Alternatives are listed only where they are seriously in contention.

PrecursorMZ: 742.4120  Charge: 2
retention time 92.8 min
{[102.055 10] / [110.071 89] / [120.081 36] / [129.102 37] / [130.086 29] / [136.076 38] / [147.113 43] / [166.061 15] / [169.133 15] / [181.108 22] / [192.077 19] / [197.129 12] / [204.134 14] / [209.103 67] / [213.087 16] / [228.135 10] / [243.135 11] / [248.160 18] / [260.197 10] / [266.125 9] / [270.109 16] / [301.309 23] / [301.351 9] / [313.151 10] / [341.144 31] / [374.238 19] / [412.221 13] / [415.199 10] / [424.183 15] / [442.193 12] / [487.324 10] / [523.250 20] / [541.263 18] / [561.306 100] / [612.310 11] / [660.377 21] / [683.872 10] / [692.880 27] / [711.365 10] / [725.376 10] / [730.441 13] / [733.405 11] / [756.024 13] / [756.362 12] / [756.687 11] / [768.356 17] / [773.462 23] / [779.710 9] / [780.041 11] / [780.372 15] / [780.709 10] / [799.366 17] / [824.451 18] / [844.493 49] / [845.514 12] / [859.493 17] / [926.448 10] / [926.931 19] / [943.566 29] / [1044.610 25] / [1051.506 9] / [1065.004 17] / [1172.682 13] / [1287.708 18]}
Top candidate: VPDGATVALVPCLTK, near certain, 99%
PTMs: none
Calculated monoisotopic mass: 1482.8116 Da
Mass error: -1.5 ppm
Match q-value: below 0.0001
Protein: Plexin-B1 (Plxnb1, Q8CJH3)
Position in protein: 1825-1839
Protein's organism: Mus musculus
Precursor neutral mass: 1482.809 Da
Stretches of unproven order: G4-A5, P11-L13
Fragment matches: 129.10 = y1-H2O+, 130.09 = y1-NH3+, 147.11 = y1+, 169.13 = a2+, 197.13 = b2+, 248.16 = y2+, 270.11 = int PDG, 341.14 = int PDGA, 415.20 = int PCLT, 442.19 = int PDGAT, 523.25 = b6-H2O+, 541.26 = b6+, 561.31 = y5+, 660.38 = y6+, 683.87 = y14-H2O++, 692.88 = y14++, 711.37 = b8+, 733.41 = p-H2O++, 773.46 = y7+, 824.45 = b9+, 844.49 = y8+, 943.57 = y9+, 1044.61 = y10+, 1172.68 = y12+, 1287.71 = y13+

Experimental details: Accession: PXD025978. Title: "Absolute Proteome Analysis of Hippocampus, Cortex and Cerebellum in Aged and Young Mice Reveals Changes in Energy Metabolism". Sample species: Mus musculus. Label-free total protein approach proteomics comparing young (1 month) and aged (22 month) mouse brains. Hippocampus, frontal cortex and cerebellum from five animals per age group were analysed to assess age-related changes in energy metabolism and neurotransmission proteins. The protease here was trypsin. How were the spectra acquired? On Q Exactive HF, using HCD.